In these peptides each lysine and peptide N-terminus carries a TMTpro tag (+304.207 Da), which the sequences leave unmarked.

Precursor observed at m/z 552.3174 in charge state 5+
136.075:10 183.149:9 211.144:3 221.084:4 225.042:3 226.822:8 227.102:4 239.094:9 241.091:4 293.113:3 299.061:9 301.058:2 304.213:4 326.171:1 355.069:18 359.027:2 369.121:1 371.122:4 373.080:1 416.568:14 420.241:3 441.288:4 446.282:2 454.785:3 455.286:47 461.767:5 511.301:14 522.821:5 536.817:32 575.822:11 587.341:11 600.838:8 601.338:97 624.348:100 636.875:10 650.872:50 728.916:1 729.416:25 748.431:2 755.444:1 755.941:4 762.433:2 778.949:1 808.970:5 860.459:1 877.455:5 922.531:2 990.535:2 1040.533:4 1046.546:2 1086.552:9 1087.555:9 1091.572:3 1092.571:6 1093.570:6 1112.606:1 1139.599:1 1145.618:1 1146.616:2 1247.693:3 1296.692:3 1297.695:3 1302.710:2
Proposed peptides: {"DGKYEVPLPEVGEEKR": "high, 99%"}
Modifications: only the fixed ones; Elemental formula: C105[13C]21H204N24[15N]6O37; Calculated monoisotopic mass: 2756.5530 Da; Mass error: -0.9 ppm; Cleavages seen: 10 of 15; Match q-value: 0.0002; Protein match: 2-methylcitrate dehydratase (Bd2500, Q6MKA6); Taxon: Bdellovibrio bacteriovorus; Measured neutral mass: 2756.551 Da; Order not fixed by the main ion series: G2-K3, P7-L8, G12-E14, K15-R16
Identified fragments:
304.213  y2++
922.531  y5
461.767  y5++
511.301  y6++
575.822  y7++
1247.693  y8
624.348  y8++
416.568  y8+++
729.416  y10++
778.949  y11++
420.241  b1
455.286  b3++
536.817  b4++
601.338  b5++
650.872  b6++
755.941  b8++
446.282  b3-H2O++
183.149  int(PL-CO)
211.144  int(PL)
227.102  int(PE)
293.113  int(YE)
326.171  int(EVP)
136.075  Y immonium

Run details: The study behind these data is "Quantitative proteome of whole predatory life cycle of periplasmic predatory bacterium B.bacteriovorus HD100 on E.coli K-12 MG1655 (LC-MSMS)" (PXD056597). Organism: Bdellovibrio bacteriovorus HD100. Digested with trypsin. The instrument was Orbitrap Fusion Lumos.